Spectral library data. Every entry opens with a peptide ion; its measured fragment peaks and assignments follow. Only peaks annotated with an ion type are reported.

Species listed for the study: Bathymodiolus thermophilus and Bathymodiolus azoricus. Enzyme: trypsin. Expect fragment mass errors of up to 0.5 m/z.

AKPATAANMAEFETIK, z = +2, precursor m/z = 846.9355
490.27, 3% y4+
637.32, 3% y5+
738.65, 21% y14-H2O++
747.58, 100% y14++
766.45, 4% y6+
811.48, 4% y15++
968.49, 6% y8+
1082.59, 8% y9+
1083.52, 5% y9+ 13C
1153.53, 11% y10+
1154.46, 5% y10+ 13C
1224.59, 7% y11+
1225.56, 5% y11+ 13C
1325.64, 7% y12+
1326.53, 5% y12+ 13C
1493.66, 13% y14+
1494.76, 9% y14+ 13C
1546.68, 3% b15+
Confidence: 99%

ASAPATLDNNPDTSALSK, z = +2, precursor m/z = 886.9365
727.51, 4% b8+
772.69, 100% y15++
808.13, 12% y16++
818.56, 13% y8+
851.52, 6% y17++
1046.47, 8% y10+
1161.61, 23% y11+
1274.79, 8% y12+
1375.74, 7% y13+
1376.73, 5% y13+ 13C
1521.90, 5% b16-H2O+
1539.83, 5% b16+
Confidence: 99%

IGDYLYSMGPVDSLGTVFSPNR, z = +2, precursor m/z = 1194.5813
473.36, 15% y4+
620.36, 23% y5+
621.40, 7% y5+ 13C
719.42, 11% y6+
725.44, 8% b6+
820.50, 9% y7+
877.58, 29% y8+
878.46, 16% y8+ 13C
925.49, 15% b8-H2O+
926.56, 7% b8-H2O+ 13C
943.45, 13% b8+
982.53, 9% b9-H2O+
1000.40, 8% b9+
1077.64, 33% y10+
1078.65, 18% y10+ 13C
1311.65, 6% b12+
1388.77, 57% y13+
1389.81, 34% y13+ 13C
1445.81, 100% y14+
1446.77, 86% y14+ 13C
1511.78, 8% b14+
1576.96, 33% y15+
1577.82, 14% y15+ 13C
1663.84, 42% y16+
1664.90, 39% y16+ 13C
1750.95, 8% b17-H2O+
1827.01, 22% y17+
1827.91, 15% y17+ 13C
1898.00, 7% b18-H2O+
1916.04, 9% b18+
1917.06, 6% b18+ 13C
Confidence: 99%

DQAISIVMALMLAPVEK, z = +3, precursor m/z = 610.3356
394.32, 9% y7++
465.57, 20% b9++
472.38, 100% y4+
473.42, 20% y4+ 13C
522.11, 18% b10++
543.40, 61% y5+
587.51, 35% b11++
592.50, 46% y11-H2O++
601.65, 20% y11++
628.31, 8% b6+
644.14, 69% b12++
656.41, 16% y6+
670.49, 8% b13-H2O++
679.56, 99% b13++
727.55, 10% b7+
758.44, 9% y14++
787.58, 13% y7+
1042.69, 16% b10+
1173.67, 13% b11+
Confidence: 99%

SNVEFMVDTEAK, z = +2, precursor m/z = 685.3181
202.08, 11% b2+
301.23, 23% b3+
413.27, 11% b4-NH3+
430.32, 22% b4+ or y4-H2O+
448.28, 19% y4+
559.30, 13% b5-H2O+
560.28, 17% b5-NH3+
563.28, 53% y5+
564.30, 11% y5+ 13C
577.25, 29% b5+
662.35, 55% y6+
663.31, 15% y6+ 13C
676.61, 50% p-H2O++
708.32, 14% b6+
790.38, 45% b7-NH3+
791.45, 19% b7-NH3+ 13C
793.41, 62% y7+
794.47, 22% y7+ 13C
807.40, 22% b7+
808.40, 10% b7+ 13C
922.40, 15% b8+
940.47, 100% y8+
941.44, 37% y8+ 13C
1069.47, 75% y9+
1070.47, 34% y9+ 13C
1168.55, 32% y10+
1169.56, 16% y10+ 13C
Confidence: 99%